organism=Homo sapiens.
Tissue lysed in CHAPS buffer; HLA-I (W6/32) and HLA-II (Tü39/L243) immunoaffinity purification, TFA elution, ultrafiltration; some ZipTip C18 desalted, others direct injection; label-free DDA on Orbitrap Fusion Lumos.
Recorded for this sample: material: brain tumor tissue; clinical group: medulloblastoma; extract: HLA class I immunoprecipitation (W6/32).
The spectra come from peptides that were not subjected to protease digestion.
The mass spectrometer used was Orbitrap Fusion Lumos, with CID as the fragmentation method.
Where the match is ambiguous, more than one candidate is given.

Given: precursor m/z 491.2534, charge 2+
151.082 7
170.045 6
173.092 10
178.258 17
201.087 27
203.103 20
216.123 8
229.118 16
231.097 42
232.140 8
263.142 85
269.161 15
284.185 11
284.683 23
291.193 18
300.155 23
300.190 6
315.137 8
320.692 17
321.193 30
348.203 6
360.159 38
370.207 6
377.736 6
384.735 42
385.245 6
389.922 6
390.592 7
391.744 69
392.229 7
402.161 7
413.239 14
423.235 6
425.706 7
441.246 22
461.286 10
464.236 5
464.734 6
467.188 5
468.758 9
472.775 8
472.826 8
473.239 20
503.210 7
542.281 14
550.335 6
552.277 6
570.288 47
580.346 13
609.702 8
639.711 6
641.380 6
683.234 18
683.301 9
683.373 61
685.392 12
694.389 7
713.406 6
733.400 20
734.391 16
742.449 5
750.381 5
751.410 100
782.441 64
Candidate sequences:
  TEGNTPLHL 0.99
Formula: C42H68N12O15
Explained intensity: 22%
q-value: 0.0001
Source protein: 26S proteasome non-ATPase regulatory subunit 10 (PSMD10, O75832)
Position in protein: 170-178
Peak annotations: {"y2": 269.161, "y5": 580.346, "y6": 694.389, "y7": 751.410, "b2": 231.097, "b4": 402.161, "b5": 503.210, "b8²⁺": 425.706, "y4-H2O": 461.286, "y7-H2O": 733.400, "a2": 203.103, "int(PLH)": 348.203}
Looks chimeric with: AEVLEAHTI/2 at m/z 491.76, with b2 201.087, b3 300.155, y3 370.207, b4 413.239, y4 441.246, b5 542.281, y5 570.288, y6 683.373, b7 750.381, y7 782.441